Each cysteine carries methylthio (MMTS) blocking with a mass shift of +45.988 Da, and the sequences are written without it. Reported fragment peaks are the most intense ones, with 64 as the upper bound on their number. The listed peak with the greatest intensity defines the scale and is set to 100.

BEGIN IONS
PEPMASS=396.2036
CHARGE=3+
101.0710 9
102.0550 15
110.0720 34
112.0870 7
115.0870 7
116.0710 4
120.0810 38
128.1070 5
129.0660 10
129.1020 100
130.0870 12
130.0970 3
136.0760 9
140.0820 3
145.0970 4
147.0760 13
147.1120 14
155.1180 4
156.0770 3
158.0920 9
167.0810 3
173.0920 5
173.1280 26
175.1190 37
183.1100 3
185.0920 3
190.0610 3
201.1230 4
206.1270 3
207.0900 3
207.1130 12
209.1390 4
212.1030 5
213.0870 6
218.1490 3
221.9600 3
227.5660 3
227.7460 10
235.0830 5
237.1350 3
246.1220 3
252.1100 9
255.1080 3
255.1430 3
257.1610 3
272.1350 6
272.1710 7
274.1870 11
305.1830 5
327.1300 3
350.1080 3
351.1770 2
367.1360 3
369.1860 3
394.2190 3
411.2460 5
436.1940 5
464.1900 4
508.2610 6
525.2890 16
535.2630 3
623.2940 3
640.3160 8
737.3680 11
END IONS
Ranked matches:
1) SSFKPDNHVR	0.99
Formula: C51H79N17O16
Error: -0.1 ppm
Explained intensity: 39%
Bond coverage: 6 of 9
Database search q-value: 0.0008
Measured neutral mass: 1185.589 Da
Termini: one end was not made by the enzyme
Residues the ladder does not order: S1-K4
Labelled peaks:
imm H: 110.0720
imm R-NH3: 112.0870
imm F: 120.0810
a(2): 147.0760
y(1)-NH3: 158.0920
y(1): 175.1190
y(3)^2: 206.1270
y(2)-NH3: 257.1610
y(2): 274.1870
int(PDN): 327.1300
int(NHV): 351.1770
int(DNH): 367.1360
y(6)^2: 369.1860
y(3)-NH3: 394.2190
y(3): 411.2460
int(PDNH): 464.1900
y(4)-NH3: 508.2610
y(4): 525.2890
y(5)-NH3: 623.2940
y(5): 640.3160
y(6): 737.3680

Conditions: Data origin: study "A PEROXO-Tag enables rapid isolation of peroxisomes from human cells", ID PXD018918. Sample source (organism): Homo sapiens. Sample conditions: strain: HEK293T; material: whole-cell lysate; extract: none (whole-cell digest); pool: Control-PEROXO and HA-PEROXO cells combined, high pH fractionated. Digestion: trypsin. For these measurements the instrument was Q Exactive HF-X.